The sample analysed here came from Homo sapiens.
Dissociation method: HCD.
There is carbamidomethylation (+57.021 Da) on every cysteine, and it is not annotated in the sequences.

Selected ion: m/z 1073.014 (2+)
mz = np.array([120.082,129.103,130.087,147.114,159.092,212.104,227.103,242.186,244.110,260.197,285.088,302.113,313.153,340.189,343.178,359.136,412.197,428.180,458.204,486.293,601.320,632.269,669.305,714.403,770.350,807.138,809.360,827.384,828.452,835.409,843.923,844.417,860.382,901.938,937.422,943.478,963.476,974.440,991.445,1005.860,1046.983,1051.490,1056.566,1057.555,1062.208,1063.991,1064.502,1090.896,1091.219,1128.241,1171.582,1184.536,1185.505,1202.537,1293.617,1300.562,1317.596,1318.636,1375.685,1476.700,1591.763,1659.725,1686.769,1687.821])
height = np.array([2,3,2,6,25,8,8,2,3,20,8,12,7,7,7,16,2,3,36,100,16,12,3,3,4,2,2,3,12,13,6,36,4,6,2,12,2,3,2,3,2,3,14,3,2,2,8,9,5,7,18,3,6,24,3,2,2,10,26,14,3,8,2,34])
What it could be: {"VGWDPNTGFDLN[Deamidated]NLDPELK": "very strong"}
Modifications: deamidation on N12 | Chemical formula: C96H141N23O33 | Species: Homo sapiens | Precursor neutral mass: 2144.013 Da | Order not shown by the fragments: V1-W3, P5-N6, P16-E17
Assignments:
120.082 immonium F
129.103 a2
130.087 y1-NH3
147.114 y1
159.092 immonium W
212.104 int PN
227.103 int PE
242.186 y2-H2O
244.110 int GW
260.197 y2
302.113 int WD
313.153 int PNT
340.189 int PEL
343.178 b3
359.136 int GWD
428.180 int DPNT
458.204 b4
486.293 y4
601.320 y5
632.269 int PNTGFD
669.305 b6
714.403 y6
770.350 b7
809.360 b8-H2O
827.384 b8
828.452 y7
835.409 y15-H2O++
844.417 y15++
901.938 y16++
943.478 y8
974.440 b9
1056.566 y9
1063.991 prec-H2O++
1064.502 prec-NH3++
1171.582 y10
1184.536 b11-H2O
1185.505 b11-NH3
1202.537 b11
1300.562 b12-NH3
1317.596 b12
1318.636 y11
1375.685 y12
1476.700 y13
1659.725 b15
1687.821 y15